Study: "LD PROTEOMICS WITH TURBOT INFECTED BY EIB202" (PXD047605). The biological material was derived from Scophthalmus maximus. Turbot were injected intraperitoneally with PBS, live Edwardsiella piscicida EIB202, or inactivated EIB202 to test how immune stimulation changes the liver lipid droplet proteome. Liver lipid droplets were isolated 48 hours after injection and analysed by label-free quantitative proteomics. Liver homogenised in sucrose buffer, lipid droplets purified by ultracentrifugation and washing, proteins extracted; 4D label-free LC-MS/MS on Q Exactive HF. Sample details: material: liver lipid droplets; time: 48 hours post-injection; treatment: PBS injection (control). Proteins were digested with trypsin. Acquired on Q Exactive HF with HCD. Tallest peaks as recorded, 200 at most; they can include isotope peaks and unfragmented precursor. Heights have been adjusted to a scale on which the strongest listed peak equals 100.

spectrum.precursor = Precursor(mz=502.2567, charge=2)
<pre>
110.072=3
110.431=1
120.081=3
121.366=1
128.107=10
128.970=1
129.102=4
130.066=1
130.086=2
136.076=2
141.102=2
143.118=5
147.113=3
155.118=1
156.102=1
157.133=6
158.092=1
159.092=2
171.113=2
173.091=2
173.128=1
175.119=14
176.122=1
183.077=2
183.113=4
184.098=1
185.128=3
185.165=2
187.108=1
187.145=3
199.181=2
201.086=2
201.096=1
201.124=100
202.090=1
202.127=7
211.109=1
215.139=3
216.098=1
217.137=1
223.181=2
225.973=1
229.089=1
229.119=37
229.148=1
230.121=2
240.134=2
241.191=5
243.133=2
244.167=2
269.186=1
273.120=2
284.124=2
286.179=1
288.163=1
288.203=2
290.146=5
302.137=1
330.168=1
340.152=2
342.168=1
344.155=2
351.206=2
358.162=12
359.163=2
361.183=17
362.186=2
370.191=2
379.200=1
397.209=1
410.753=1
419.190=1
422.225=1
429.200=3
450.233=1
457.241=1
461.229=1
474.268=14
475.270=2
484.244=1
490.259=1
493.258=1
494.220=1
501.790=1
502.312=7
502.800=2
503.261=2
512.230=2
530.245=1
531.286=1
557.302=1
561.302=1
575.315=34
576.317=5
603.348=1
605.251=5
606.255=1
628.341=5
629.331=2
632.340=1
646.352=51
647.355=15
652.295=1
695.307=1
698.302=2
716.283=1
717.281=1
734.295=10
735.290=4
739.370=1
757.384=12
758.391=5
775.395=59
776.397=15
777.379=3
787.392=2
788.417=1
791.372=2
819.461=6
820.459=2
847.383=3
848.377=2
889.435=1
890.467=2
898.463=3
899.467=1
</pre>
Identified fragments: 201.124 is a2 | 775.395 is y7 | 646.352 is y6 | 229.119 is b2 | 575.315 is y5 | 361.183 is y3 | 776.397 is y7 isotope | 647.355 is y6 isotope | 175.119 is y1 | 474.268 is y4 | 757.384 is y7-18 | 358.162 is b3 | 202.127 is a2 isotope | 157.133 is int. LA-28 | 576.317 is y5 isotope | 758.391 is y7-18 isotope | 628.341 is y6-18 | 290.146 is y2 | 429.200 is b4 | 215.139 is int. TL | 187.145 is int. TL-28 | 185.128 is int. LA | 201.086 is int. EA | 230.121 is b2 isotope | 475.270 is y4 isotope | 344.155 is y3-17 | 243.133 is int. LE | 362.186 is y3 isotope | 273.120 is y2-17 | 284.124 is int. EAT-18 | 183.077 is int. EA-18 | 340.152 is b3-18 | 359.163 is b3 isotope | 173.091 is int. AT | 629.331 is y6-17 | 288.163 is y5^2+ | 302.137 is int. EAT | 211.109 is b2-18 | 379.200 is y7-18^2+ | 457.241 is y4-17 | 158.092 is y1-17 | 530.245 is b5 | 557.302 is y5-18 | 330.168 is a3 | 202.090 is int. EA isotope | 176.122 is y1 isotope
Sequence: DLEATLADR, confident
Monoisotopic mass: 1002.4982 Da
Bonds covered: 7 of 8
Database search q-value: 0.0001
Precursor neutral mass: 1002.499 Da